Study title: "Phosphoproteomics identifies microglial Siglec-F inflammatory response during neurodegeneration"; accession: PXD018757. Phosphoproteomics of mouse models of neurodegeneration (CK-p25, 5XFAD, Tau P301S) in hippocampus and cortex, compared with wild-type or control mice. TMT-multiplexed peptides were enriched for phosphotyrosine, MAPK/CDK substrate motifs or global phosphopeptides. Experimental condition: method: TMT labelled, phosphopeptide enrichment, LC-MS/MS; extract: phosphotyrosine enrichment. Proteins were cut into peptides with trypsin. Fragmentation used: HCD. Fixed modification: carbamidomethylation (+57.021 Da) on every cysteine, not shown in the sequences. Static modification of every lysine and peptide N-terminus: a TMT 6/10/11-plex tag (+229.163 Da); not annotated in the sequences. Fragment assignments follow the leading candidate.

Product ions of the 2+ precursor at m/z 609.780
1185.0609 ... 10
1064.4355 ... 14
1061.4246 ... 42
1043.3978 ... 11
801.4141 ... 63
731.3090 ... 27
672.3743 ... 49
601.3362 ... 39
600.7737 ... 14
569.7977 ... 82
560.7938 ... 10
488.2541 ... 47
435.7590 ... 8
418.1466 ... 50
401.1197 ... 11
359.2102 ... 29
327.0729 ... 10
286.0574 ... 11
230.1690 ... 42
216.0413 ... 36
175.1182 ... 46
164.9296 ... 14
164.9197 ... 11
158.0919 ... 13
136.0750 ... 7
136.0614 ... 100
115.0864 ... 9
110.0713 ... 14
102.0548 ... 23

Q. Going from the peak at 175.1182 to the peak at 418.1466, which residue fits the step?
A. The gap comes to 243.0284. The residue that fits is tyrosine (Y) with phosphorylation, residue mass 243.0297.

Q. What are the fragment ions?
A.
102.0548 → imm. E
136.0750 → imm. Y
158.0919 → y1-NH3
175.1182 → y1
216.0413 → imm. Y(ph)
230.1690 → cleaved tag
359.2102 → b1
401.1197 → y2-NH3
418.1466 → y2
488.2541 → b2
560.7938 → precursor-H3PO4²⁺
600.7737 → precursor-H2O²⁺
601.3362 → b3
672.3743 → b4
731.3090 → y5
801.4141 → b5

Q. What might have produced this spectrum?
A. {"EEIAEY[+79.9663]R": "very strong"}

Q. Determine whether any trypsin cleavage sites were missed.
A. No missed sites.